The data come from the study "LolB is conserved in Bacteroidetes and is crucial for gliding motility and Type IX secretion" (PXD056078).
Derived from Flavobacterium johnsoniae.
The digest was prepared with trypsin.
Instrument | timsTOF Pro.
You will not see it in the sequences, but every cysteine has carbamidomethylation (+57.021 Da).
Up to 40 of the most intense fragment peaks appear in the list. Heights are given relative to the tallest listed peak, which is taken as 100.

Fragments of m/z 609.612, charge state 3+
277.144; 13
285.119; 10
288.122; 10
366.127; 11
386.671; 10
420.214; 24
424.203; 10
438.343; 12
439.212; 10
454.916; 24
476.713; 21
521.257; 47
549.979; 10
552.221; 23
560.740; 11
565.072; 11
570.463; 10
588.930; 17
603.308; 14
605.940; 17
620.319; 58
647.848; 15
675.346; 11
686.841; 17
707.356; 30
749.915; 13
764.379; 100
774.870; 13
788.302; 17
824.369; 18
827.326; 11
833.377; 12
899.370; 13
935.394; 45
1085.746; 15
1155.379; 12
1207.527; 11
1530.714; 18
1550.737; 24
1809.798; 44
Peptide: YDSIHGDFQGSVTADSK
Match confidence: almost certain
Molecular formula: C78H115N21O30; Theoretical neutral mass: 1825.8119 Da; Bond coverage: 8 of 16; Protein: Glyceraldehyde-3-phosphate dehydrogenase (SAMN05444388_102659, A0A1M5JR67)
Peak labels: 366.127: b3, 420.214: y4, 521.257: y5, 552.221: b10-NH3^2, 560.740: b10^2, 603.308: y6-NH3, 620.319: y6, 707.356: y7, 764.379: y8, 774.870: y15^2, 935.394: b8, 1530.714: y15-H2O